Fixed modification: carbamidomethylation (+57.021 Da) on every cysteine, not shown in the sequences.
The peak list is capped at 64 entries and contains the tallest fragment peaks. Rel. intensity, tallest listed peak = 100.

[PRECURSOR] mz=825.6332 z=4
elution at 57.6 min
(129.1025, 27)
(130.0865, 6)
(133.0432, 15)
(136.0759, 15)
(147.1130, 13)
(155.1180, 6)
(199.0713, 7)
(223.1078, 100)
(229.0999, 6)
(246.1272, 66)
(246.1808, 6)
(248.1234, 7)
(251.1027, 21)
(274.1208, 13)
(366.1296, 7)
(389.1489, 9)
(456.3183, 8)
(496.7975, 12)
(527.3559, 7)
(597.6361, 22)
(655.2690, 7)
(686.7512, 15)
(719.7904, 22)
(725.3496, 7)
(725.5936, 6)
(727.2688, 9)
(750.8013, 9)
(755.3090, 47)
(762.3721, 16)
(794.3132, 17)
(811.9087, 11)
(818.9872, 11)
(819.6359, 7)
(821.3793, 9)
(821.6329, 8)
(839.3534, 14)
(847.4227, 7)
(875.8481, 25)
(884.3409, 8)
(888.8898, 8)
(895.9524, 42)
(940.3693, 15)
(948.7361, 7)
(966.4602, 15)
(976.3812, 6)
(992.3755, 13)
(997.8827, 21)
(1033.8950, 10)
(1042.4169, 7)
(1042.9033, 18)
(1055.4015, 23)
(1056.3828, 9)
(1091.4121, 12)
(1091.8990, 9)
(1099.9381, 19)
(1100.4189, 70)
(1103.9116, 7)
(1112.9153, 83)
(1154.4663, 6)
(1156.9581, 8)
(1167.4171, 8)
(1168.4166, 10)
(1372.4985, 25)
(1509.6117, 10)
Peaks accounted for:
129.10 y1-H2O
130.09 y1-NH3
147.11 y1
199.07 b2-H2O
246.18 y2
456.32 y4
496.80 y10++
527.36 y5
597.64 y18+++
655.27 b11++
719.79 b12++
725.35 y14-NH3++
755.31 b13++
762.37 y15++
811.91 y16++
821.38 parent-NH3++++
821.63 parent-NH3++++ 13C
839.35 b15++
847.42 y17++
888.89 b16++
895.95 y18++
948.74 b27+++
966.46 y27+++
1154.47 b21++
1509.61 b13
Rank 1: (ac)-SSADPEHREEEEAPAVGDDEDTGAHVAPIVK
Match confidence: good
Could also be: none
Elemental formula: C137H211N39O56; Calculated mass: 3298.4862 Da; Mass error: +5.3 ppm; Explained intensity: 32%; Cleavages seen: 12 of 30; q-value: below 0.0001; Order not fixed by the main ion series: S1-D4, P5-E11, G17-D21, T22-V26, P28-I29

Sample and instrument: enzyme=trypsin. Peptides were fragmented with HCD and the spectra were recorded on Orbitrap Exploris 480.